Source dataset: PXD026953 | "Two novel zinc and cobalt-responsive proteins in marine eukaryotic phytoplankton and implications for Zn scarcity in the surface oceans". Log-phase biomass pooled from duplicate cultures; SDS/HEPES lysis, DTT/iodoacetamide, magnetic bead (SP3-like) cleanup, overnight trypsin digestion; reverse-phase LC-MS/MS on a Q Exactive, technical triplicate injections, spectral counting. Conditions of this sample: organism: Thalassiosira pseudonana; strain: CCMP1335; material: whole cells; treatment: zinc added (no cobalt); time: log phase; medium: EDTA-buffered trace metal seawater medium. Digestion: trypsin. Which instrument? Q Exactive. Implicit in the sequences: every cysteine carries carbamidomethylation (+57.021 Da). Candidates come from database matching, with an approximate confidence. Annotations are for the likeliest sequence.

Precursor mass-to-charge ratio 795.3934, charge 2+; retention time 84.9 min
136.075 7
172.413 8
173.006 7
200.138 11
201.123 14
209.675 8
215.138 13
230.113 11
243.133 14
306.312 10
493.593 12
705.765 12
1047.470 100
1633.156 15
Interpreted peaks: [(1047.470, "y9"), (201.123, "b2"), (215.138, "internal LT"), (230.113, "internal TQ")]
Shortlist:
#1 ISLTQPVCTQEGEK - low
Observed mass: 1588.772 Da